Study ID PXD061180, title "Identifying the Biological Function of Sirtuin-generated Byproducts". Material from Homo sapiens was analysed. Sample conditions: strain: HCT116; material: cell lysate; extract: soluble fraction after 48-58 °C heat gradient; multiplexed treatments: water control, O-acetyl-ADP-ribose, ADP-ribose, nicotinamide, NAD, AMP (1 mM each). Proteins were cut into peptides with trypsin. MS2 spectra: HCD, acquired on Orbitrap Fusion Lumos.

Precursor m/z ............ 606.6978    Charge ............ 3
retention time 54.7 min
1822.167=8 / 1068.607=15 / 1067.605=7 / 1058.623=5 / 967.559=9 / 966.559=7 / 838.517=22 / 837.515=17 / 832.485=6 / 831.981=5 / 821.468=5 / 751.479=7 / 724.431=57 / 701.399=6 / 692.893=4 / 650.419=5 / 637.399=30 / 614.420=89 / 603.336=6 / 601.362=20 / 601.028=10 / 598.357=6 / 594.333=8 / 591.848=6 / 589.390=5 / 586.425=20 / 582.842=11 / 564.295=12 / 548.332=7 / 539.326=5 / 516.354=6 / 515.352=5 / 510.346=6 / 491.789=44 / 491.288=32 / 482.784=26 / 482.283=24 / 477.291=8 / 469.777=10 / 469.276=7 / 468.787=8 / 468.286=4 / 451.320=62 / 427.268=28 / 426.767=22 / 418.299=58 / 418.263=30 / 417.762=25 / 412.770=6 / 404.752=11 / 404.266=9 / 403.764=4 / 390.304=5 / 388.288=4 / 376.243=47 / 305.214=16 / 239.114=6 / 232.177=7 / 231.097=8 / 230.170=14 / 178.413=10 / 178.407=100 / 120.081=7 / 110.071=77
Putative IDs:
#1 [TMTpro]-LPVHTEISWK[TMTpro], probability 99%
Modified residues: a TMTpro tag on the N-terminus and a TMTpro tag on K10
Calculated mass: 1817.0697 Da
Error: +1.1 ppm
Share of listed intensity explained: 56%
Cleavages seen: 9 of 9
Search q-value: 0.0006
From protein: Gem-associated protein 5 (GEMIN5, Q8TEQ6)
Protein positions: 536-545
Observed mass: 1817.072 Da
Residues whose order the peaks leave open: none
Annotation:
y_1	451.320
y_2	637.399
y_3	724.431
y_4	837.515
y_5	966.559
y_6	1067.605
b_1	418.299
b_2	515.352
b_3	614.420
b_4	751.479
b_4^2+	376.243
b_5^2+	426.767
b_6^2+	491.288
b_5-H2O^2+	417.762
b_6-H2O^2+	482.283
a_1	390.304
a_3	586.425
internal-TE	231.097
internal-HT	239.114
imm. H	110.071
cleaved tag	305.214
b_6-H2O^2+ 13C	482.784